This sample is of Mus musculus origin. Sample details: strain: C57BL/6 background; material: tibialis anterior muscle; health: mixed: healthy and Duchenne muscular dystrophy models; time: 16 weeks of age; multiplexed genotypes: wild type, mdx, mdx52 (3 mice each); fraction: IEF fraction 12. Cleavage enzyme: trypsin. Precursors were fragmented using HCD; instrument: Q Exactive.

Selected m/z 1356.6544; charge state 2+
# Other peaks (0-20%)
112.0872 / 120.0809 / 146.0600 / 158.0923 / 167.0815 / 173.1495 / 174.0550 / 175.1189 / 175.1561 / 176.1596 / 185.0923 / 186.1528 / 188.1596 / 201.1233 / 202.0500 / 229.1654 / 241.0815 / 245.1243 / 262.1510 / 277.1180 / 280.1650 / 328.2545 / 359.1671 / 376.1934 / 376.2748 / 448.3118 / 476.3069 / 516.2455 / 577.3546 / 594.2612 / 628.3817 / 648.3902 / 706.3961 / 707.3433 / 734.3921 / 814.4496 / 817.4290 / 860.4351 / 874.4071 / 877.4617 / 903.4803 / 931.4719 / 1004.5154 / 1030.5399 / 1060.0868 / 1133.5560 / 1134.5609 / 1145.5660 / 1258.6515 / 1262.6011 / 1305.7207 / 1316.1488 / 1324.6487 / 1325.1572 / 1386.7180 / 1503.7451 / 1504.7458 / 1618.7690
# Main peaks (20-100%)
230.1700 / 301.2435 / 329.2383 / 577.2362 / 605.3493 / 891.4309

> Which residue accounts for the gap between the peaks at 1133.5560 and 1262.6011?
The spacing of 129.0451 matches glutamate (E), whose residue mass is 129.0426.

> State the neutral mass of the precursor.
The value is 2711.294 Da, the product of (m/z − 1.00728) and 2.

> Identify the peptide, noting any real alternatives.
* (+229.16)-VFEEM(+15.99)NVDLQEELPSLW(+31.99)NSR (confidence 0.90)

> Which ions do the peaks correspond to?
230.17 cleaved tag; 329.24 b1; 301.24 a1; 605.35 b3; 577.24 y4-NH3; 891.43 y7; 476.31 b2; 734.39 b4; 1145.57 b8-CH4SO; 175.12 y1; 931.47 b6-CH4SO; 706.40 a4; 577.35 a3; 448.31 a2; 1504.75 y12 13C; 1004.52 y8; 1503.75 y12; 817.43 b5-CH4SO; 1325.16 precursor-CH4SO++ 13C; 120.08 F immonium; 874.41 y7-NH3; 158.09 y1-NH3; 1030.54 b7-CH4SO; 516.25 internal PSLW(+31.99); 376.19 y3; 262.15 y2; 167.08 internal PS-H2O; 594.26 y4; 1134.56 y9 13C; 112.09 R-NH3 immonium; 359.17 y3-NH3; 1324.65 precursor-CH4SO++; 277.12 internal FE; 1258.65 b9-CH4SO; 245.12 y2-NH3; 1133.56 y9; 1262.60 y10; 185.09 internal PS; 1618.77 y13; 707.34 y5; 201.12 internal SL; 1386.72 b10-CH4SO

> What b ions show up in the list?
b1, b2, b3 and b4.